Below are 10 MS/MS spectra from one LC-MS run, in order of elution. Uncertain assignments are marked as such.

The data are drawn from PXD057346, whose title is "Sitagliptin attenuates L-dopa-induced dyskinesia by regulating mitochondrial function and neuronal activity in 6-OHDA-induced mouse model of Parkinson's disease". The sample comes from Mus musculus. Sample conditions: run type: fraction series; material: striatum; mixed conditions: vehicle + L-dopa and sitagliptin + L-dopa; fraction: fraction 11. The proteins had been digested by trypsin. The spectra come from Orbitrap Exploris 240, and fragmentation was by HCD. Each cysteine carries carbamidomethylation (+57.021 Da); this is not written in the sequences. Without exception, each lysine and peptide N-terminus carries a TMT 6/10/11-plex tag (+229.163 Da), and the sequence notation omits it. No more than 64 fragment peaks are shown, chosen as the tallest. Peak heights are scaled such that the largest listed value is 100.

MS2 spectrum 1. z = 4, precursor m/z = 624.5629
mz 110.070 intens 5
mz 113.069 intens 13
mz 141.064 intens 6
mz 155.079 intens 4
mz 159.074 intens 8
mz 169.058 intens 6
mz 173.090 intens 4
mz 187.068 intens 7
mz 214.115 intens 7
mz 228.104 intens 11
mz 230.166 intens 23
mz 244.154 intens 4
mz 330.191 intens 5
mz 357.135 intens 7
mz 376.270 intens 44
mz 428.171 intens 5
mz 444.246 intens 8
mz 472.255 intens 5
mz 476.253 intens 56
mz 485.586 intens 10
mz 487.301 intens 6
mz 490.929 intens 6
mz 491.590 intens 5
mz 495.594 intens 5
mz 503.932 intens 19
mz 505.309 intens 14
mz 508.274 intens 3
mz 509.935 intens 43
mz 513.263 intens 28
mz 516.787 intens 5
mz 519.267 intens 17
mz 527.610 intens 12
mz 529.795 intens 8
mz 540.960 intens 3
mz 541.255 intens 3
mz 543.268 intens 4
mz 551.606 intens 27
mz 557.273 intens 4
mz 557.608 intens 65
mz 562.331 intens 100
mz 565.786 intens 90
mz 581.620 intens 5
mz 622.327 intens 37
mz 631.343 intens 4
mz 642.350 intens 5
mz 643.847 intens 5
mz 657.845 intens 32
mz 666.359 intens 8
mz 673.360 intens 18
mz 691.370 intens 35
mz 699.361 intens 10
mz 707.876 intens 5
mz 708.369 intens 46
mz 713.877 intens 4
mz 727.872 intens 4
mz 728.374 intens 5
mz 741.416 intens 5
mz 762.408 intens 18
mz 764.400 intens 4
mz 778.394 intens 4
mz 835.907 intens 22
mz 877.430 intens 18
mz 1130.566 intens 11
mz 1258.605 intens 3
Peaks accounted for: none made
Best hit: unidentified

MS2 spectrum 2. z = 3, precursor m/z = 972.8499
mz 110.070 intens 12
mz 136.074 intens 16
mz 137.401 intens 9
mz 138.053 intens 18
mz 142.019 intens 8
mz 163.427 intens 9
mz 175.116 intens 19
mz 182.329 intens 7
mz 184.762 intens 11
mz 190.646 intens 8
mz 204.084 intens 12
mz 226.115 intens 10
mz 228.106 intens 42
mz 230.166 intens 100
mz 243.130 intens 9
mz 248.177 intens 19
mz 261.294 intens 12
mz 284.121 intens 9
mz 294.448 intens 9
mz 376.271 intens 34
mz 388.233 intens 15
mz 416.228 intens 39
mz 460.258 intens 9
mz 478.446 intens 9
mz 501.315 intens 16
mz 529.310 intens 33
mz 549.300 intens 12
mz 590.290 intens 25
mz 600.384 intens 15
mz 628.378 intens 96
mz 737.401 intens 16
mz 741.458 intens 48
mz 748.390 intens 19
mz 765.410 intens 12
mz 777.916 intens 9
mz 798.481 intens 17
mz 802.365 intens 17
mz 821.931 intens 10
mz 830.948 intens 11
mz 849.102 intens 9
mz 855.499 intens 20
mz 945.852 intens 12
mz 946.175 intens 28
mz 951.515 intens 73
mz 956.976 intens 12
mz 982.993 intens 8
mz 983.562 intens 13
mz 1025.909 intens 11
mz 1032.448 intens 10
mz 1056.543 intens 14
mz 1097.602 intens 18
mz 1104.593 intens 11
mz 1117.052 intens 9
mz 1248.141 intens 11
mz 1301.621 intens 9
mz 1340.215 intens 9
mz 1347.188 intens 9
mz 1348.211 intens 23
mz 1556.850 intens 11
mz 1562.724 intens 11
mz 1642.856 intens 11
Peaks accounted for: 376.271 y1 +K, 748.390 y4 +NEE, 416.228 b2 +GE, 529.310 b3 +I, 628.378 b4 +V, 741.458 b5 +I, 798.481 b6 +G, 855.499 b7 +G, 983.562 b8 +Q, 1097.602 b9 +N, 1642.856 y10-CH4SO, 388.233 a2, 501.315 a3, 600.384 a4, 951.515 parent-CH4SO 3+, 136.074 immonium Y, 230.166 intact tag
Best hit: GEIVIGGQNISM(+15.99)GYFKNEEK
Conf.: 99%
Lower-ranked matches: n/a
Modified residues: oxidation on M12
Matched intensity: 51%

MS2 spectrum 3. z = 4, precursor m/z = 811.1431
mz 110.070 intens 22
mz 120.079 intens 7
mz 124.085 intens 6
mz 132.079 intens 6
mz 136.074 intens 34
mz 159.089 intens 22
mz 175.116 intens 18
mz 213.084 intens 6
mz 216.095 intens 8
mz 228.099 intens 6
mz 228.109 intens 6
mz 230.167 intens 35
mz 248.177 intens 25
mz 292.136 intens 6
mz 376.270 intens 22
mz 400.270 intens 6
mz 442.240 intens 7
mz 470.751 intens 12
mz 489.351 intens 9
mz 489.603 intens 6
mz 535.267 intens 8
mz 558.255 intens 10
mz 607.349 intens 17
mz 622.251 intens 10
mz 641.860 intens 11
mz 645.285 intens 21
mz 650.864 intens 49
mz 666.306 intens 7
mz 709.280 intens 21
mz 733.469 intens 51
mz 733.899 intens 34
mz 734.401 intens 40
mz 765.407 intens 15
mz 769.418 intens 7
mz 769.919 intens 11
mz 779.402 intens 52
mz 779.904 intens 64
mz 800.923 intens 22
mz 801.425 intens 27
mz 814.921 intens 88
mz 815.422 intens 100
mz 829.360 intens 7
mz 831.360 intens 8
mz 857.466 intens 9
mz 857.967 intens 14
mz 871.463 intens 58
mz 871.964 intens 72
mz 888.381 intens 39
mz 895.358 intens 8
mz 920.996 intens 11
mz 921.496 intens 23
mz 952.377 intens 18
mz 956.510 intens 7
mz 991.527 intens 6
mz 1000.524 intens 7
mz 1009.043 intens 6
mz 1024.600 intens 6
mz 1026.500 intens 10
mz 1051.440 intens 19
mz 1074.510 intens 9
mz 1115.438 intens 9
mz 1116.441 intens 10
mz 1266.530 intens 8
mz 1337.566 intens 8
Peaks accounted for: 175.116 y1 +R, 622.251 y5, 709.280 y6 +S, 895.358 y7 +W, 952.377 y8 +G, 1115.438 y9 +Y, 400.270 b2 +AV, 607.349 b9 2+, 650.864 b10 2+ +S, 779.402 b12 2+ +PC, 814.921 b13 2+ +A, 871.463 b14 2+ +L, 920.996 b15 2+ +V, 956.510 b16 2+ +A, 558.255 y5-CH4SO, 645.285 y6-CH4SO, 831.360 y7-CH4SO, 888.381 y8-CH4SO, 1051.440 y9-CH4SO, 1266.530 y11-CH4SO, 1337.566 y12-CH4SO, 641.860 b10-H2O 2+, 136.074 immonium Y, 159.089 immonium W, 230.167 intact tag, 779.904 b12 2+ M+1, 815.422 b13 2+ M+1, 871.964 b14 2+ M+1, 921.496 b15 2+ M+1, 1116.441 y9 M+1
Best hit: AVVSQRLTESPCALVASQYGWSGNM(+15.99)ER
Conf.: 99%
Lower-ranked matches: n/a
Modified residues: oxidation on M25
Matched intensity: 65%

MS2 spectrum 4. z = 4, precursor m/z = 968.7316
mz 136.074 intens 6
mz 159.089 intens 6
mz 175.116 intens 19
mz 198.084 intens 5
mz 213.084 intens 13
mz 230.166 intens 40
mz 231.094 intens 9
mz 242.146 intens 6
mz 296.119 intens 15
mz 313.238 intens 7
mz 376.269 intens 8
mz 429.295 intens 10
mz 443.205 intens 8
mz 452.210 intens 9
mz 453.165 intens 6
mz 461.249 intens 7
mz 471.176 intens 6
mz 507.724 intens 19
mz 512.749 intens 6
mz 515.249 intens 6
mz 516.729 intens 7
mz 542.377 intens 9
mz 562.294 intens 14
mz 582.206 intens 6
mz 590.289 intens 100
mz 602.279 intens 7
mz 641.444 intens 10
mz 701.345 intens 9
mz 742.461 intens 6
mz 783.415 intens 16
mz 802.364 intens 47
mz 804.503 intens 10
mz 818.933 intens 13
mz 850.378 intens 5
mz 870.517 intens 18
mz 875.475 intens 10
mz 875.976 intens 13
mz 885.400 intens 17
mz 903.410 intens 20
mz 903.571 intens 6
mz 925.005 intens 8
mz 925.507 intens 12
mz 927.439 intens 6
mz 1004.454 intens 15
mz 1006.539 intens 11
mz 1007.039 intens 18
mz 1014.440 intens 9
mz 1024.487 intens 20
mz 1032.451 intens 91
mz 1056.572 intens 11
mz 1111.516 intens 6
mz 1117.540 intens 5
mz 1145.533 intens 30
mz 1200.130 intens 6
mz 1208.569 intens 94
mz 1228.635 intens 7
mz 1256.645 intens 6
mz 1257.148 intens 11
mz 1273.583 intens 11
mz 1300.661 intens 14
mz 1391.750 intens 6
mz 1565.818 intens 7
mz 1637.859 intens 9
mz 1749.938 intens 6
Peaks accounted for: 175.116 y1 +R, 515.249 y5, 602.279 y6 +S, 701.345 y7 +V, 927.439 y9 +PE, 1024.487 y10 +P, 512.749 y10 2+, 1111.516 y11 +S, 1208.569 y12 +P, 1565.818 y13 +K, 783.415 y13 2+, 818.933 y14 2+ +A, 1749.938 y15 +L, 875.475 y15 2+, 925.005 y16 2+ +V, 1006.539 y17 2+ +Y, 1256.645 y23 2+, 461.249 b3 +GSS, 590.289 b4 +E, 802.364 b6 +PD, 903.410 b7 +T, 1032.451 b8 +E, 1145.533 b9 +I, 1273.583 b10 +Q, 885.400 b7-H2O, 1014.440 b8-H2O, 562.294 a4, 1004.454 a8, 1117.540 a9, 213.084 PD internal, 231.094 TE internal, 242.146 IQ internal, 429.295 AK internal, 542.377 LAK internal, 641.444 VLAK internal, 136.074 immonium Y, 230.166 intact tag, 875.976 y15 2+ M+1, 925.507 y16 2+ M+1, 1007.039 y17 2+ M+1, 1257.148 y23 2+ M+1
Best hit: GSSEPDTEIQSGGGTEVYVLAKPSPPEVSGPADR
Conf.: 99%
Lower-ranked matches: n/a
Modified residues: only the fixed ones
Matched intensity: 79%

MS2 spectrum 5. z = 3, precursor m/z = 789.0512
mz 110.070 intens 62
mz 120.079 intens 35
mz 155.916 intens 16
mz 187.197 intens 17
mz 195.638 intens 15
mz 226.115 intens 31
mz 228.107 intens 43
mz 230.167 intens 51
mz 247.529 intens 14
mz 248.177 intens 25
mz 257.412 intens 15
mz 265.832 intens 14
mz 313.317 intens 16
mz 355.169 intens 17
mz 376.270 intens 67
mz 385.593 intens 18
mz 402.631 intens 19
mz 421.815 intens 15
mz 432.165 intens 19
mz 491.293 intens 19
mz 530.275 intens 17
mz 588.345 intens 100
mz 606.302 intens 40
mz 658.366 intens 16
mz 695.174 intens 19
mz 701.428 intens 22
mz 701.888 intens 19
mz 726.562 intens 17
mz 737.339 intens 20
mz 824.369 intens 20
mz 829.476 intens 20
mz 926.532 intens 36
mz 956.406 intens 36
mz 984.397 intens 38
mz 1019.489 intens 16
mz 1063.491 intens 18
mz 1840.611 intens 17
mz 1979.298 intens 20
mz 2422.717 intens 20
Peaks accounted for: 376.270 y1 +K, 491.293 y2 +D, 588.345 y3 +P, 701.428 y4 +L, 829.476 y5 +Q, 926.532 y6 +P, 606.302 b4, 737.339 b5 +M, 824.369 b6 +S, 984.397 b7 +C, 956.406 a7, 355.169 PWA internal, 230.167 intact tag
Best hit: GSMTMSCPWATPQLPDK
Conf.: 90%
Lower-ranked matches: n/a
Modified residues: only the fixed ones
Matched intensity: 47%

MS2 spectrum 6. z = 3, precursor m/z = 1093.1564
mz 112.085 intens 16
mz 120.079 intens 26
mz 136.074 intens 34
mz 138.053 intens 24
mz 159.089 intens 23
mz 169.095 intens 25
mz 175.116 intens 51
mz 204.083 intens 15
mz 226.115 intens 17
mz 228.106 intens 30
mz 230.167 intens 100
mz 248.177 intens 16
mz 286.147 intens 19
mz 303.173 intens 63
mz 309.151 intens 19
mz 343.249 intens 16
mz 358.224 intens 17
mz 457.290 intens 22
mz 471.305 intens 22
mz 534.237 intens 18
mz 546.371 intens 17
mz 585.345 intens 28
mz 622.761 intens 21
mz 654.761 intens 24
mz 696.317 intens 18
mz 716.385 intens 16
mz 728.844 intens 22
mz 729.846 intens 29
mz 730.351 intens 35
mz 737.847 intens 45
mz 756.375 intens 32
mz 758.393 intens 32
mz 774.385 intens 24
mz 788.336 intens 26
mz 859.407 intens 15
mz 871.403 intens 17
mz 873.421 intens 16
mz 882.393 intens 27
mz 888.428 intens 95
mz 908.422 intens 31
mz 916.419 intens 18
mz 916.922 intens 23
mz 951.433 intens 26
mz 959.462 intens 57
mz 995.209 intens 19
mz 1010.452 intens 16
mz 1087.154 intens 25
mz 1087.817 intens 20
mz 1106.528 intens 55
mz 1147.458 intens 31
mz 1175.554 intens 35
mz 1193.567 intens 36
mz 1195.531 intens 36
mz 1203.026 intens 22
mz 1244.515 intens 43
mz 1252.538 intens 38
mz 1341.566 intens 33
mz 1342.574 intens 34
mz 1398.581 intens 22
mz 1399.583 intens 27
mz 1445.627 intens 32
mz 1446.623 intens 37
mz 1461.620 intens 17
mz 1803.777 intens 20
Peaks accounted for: 175.116 y1 +R, 534.237 y4 +MNN, 654.761 y11 2+, 358.224 b2 +GA, 471.305 b3 +I, 585.345 b4 +N, 716.385 b5 +M, 888.428 b7 +GD, 959.462 b8 +A, 1106.528 b9 +F, 1193.567 b10 +S, 1147.458 y10-CH4SO, 622.761 y11-CH4SO 2+, 1341.566 y12-CH4SO, 1398.581 y13-CH4SO, 1244.515 y24-NH3 2+, 756.375 b6-NH3, 871.403 b7-NH3, 1175.554 b10-H2O, 1087.154 parent-H2O 3+, 226.115 PAG internal, 112.085 immonium R-NH3, 120.079 immonium F, 230.167 intact tag, 1342.574 y12-CH4SO M+1, 1399.583 y13-CH4SO M+1
Best hit: GAINMGDAFSPAPAGTQGPPPM(+15.99)MGMNMNNR
Conf.: 30%
Lower-ranked matches: GAINMGDAFSPAPAGTQGPPPMM(+15.99)GMNMNNR, 30%; GAINMGDAFSPAPAGTQGPPPMMGM(+15.99)NMNNR, 25%
The fragments leave the site open.

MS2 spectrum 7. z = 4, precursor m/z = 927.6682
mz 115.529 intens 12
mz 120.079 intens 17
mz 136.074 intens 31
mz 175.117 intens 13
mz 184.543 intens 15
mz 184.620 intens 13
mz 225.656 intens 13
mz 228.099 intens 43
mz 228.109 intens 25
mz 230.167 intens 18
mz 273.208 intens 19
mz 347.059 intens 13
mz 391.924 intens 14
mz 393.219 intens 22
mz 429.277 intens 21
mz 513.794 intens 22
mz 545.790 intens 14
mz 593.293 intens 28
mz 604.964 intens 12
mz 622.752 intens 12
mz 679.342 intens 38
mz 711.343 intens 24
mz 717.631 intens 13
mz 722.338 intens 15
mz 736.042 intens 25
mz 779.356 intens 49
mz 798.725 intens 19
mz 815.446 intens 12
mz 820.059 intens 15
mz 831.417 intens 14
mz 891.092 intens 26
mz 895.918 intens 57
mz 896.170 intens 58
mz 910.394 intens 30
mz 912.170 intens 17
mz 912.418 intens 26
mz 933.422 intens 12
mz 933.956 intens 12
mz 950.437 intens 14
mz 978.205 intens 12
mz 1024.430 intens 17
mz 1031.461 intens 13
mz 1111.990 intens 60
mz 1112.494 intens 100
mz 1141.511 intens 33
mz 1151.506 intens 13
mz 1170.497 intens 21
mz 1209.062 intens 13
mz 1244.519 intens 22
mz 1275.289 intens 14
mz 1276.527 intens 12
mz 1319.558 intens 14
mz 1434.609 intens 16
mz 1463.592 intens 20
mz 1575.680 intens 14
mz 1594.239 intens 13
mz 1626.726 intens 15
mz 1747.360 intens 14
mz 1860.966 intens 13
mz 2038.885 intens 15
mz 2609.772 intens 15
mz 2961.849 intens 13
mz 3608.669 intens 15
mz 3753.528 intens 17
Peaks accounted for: 175.117 y1 +R, 393.219 y3 +FA, 593.293 y5 +AE, 722.338 y6 +E, 779.356 y7 +G, 910.394 y8 +M, 1024.430 y9 +N, 1244.519 y11 +GY, 622.752 y11 2+, 1575.680 y14 +ISM, 1111.990 y19 2+, 933.422 b20 3+, 120.079 immonium F, 136.074 immonium Y, 230.167 intact tag, 1112.494 y19 2+ M+1
Best hit: KTGM(+15.99)M(+15.99)DTDDFRACLISMGYNMGEAEFAR
Conf.: 90%
Lower-ranked matches: n/a
Modified residues: oxidation on M4 and oxidation on M5
Matched intensity: 33%

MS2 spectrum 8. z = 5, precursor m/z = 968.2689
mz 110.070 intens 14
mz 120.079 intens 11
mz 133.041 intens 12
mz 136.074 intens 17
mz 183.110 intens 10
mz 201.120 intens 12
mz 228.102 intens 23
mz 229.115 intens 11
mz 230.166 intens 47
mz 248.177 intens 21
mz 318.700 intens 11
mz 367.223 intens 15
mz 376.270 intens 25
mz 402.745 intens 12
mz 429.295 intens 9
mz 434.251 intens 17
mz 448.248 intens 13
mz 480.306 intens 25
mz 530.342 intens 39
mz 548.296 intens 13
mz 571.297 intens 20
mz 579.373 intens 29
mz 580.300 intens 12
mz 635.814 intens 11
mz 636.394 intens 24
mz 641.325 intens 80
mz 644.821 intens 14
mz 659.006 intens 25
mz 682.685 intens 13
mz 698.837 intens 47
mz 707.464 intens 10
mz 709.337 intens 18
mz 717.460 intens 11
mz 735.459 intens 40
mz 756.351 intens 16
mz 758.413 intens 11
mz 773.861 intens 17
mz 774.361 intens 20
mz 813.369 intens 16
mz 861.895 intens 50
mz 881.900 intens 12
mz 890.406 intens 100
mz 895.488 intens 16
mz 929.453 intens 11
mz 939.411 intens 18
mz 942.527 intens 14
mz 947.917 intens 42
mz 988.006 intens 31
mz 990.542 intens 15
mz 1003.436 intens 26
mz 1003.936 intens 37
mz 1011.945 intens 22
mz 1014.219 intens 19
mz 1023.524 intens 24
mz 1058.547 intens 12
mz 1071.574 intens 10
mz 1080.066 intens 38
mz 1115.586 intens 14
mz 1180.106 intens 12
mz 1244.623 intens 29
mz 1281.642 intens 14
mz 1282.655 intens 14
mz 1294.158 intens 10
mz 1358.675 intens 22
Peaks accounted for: 376.270 y1 +K, 530.342 y3 +PG, 548.296 y7 2+, 1281.642 y9 +GE, 641.325 y9 2+, 698.837 y10 2+ +D, 756.351 y11 2+ +D, 813.369 y12 2+ +N, 861.895 y13 2+ +P, 890.406 y14 2+ +G, 947.917 y15 2+ +D, 1011.945 y16 2+ +Q, 367.223 b1 +H, 480.306 b2 +L, 579.373 b3 +V, 636.394 b4 +G, 318.700 b4 2+, 735.459 b5 +V, 895.488 b6 +C, 448.248 b6 2+, 1058.547 b7 +Y, 580.300 b8 2+ +T, 644.821 b9 2+ +E, 709.337 b10 2+ +E, 773.861 b11 2+ +E, 988.006 b13 2+ +AK, 659.006 b13 3+, 1023.524 b14 2+ +A, 682.685 b14 3+, 1080.066 b15 2+ +L, 1115.586 b16 2+ +A, 1180.106 b17 2+ +E, 1244.623 b18 2+ +E, 1294.158 b19 2+ +V, 1358.675 b20 2+ +E, 881.900 y14-NH3 2+, 939.411 y15-NH3 2+, 1003.436 y16-NH3 2+, 571.297 b8-H2O 2+, 635.814 b9-H2O 2+, 707.464 a5, 201.120 EV-CO internal, 229.115 EV internal, 429.295 AK internal, 110.070 immonium H, 120.079 immonium F, 133.041 immonium C(cam), 136.074 immonium Y, 230.166 intact tag, 774.361 b11 2+ M+1, 1003.936 y16-NH3 2+ M+1, 1282.655 y9 M+1
Best hit: HLVGVCYTEEEAKALAEEVEVQDGPNDDGEMFMRPGK
Conf.: 99%
Lower-ranked matches: n/a
Modified residues: only the fixed ones
Matched intensity: 88%

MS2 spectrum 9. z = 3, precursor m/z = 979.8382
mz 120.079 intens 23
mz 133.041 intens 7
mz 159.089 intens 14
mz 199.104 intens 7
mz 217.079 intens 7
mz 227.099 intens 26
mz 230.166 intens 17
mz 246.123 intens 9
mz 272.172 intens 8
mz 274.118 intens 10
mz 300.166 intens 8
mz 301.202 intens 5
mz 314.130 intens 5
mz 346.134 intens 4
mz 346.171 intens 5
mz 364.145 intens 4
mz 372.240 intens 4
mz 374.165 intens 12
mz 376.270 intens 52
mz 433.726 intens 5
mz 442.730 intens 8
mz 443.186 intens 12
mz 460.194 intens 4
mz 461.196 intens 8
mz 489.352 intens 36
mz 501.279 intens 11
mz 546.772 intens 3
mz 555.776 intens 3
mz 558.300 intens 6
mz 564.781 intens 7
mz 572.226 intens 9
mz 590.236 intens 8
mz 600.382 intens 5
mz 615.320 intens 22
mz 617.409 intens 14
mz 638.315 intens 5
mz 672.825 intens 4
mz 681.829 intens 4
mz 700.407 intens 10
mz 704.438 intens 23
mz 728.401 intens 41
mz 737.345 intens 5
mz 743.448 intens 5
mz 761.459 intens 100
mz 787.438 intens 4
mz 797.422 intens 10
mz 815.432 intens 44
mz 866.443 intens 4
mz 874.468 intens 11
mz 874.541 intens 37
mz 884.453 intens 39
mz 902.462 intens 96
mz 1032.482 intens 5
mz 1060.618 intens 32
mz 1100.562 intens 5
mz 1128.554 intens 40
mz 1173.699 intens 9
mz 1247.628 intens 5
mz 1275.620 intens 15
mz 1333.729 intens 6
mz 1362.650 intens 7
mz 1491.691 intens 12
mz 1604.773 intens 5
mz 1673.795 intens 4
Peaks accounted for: 376.270 y1 +K, 489.352 y2 +I, 617.409 y3 +Q, 704.438 y4 +S, 761.459 y5 +G, 874.541 y6 +L, 1060.618 y7 +W, 1173.699 y8 +I, 1333.729 y9 +C, 301.202 b1 +A, 372.240 b2 +A, 501.279 b3 +E, 558.300 b4 +G, 615.320 b5 +G, 728.401 b6 +L, 815.432 b7 +S, 902.462 b8 +S, 1128.554 b10 +PE, 1275.620 b11 +F, 1362.650 b12 +S, 1491.691 b13 +E, 1604.773 b14 +L, 600.382 y3-NH3, 743.448 y5-H2O, 797.422 b7-H2O, 884.453 b8-H2O, 700.407 a6, 787.438 a7, 874.468 a8, 1100.562 a10, 1247.628 a11, 199.104 PE-CO internal, 217.079 SE internal, 227.099 PE internal, 246.123 LC-CO internal, 272.172 IW-CO internal, 274.118 LC internal, 300.166 IW internal, 314.130 SPE internal, 346.134 EFS-H2O internal, 364.145 EFS internal, 374.165 PEF internal, 460.194 CIW internal, 461.196 SPEF internal, 590.236 PEFSE internal, 120.079 immonium F, 133.041 immonium C(cam), 159.089 immonium W, 230.166 intact tag
Best hit: AAEGGLSSPEFSELCIWLGSQIK
Conf.: 99%
Lower-ranked matches: n/a
Modified residues: only the fixed ones
Matched intensity: 92%

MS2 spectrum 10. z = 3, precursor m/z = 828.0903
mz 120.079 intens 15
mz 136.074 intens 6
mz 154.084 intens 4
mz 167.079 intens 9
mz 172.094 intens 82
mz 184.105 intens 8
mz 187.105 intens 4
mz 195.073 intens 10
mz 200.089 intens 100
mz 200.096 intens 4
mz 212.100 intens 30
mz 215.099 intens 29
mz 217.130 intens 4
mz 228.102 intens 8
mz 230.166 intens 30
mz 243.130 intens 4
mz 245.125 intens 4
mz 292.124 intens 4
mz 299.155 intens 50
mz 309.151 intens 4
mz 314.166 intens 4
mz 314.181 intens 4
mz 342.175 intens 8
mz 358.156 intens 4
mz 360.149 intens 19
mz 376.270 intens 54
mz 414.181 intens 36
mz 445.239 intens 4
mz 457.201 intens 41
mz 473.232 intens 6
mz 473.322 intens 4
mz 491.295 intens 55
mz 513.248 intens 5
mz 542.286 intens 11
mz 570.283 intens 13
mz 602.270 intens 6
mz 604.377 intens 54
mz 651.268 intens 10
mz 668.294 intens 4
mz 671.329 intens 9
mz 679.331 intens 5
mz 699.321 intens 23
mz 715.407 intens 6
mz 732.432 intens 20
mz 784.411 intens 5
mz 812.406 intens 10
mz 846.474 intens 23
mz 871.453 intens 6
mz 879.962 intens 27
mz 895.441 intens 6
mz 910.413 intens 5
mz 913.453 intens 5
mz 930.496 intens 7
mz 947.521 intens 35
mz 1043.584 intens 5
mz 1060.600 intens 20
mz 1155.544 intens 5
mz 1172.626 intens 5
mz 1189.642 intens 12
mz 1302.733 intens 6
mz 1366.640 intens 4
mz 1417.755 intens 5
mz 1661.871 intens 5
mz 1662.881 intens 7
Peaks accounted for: none made
Best hit: no reliable match